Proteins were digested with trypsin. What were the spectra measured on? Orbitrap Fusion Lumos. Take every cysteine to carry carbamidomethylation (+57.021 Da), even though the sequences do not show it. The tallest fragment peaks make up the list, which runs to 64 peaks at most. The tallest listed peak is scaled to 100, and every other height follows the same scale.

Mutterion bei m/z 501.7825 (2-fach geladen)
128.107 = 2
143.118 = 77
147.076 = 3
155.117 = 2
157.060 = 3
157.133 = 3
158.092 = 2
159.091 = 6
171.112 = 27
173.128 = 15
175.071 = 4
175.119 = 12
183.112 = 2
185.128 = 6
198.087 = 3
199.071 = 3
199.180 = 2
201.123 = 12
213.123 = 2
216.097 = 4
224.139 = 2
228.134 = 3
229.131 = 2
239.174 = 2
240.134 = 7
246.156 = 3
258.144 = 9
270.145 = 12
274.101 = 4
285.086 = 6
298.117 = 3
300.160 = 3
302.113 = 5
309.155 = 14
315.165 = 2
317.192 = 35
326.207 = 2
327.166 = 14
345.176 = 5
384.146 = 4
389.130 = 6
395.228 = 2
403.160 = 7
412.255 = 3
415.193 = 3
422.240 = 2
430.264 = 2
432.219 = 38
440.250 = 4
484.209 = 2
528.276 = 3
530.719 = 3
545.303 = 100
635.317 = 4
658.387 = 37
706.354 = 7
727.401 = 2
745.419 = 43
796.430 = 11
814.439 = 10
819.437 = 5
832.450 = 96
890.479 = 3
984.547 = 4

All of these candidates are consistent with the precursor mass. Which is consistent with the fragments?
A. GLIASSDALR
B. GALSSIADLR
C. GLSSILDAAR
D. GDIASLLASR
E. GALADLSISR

Option C, GLSSILDAAR. How many b and y ions does each candidate match? 3 for A, 1 for B, 11 for C, 1 for D and 1 for E.

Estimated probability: 0.99
Identified fragments:
143.12,a2
147.08,internal SS-CO
157.06,internal SS-H2O
158.09,y1-NH3
171.11,b2
173.13,internal LS-CO
175.07,internal SS
175.12,y1
183.11,internal LS-H2O
201.12,internal LS
229.13,y2-NH3
240.13,b3-H2O
246.16,y2
258.14,b3
317.19,y3
327.17,b4-H2O
345.18,b4
415.19,y4-NH3
432.22,y4
440.25,b5-H2O
528.28,y5-NH3
545.30,y5
658.39,y6
727.40,y7-H2O
745.42,y7
814.44,y8-H2O
832.45,y8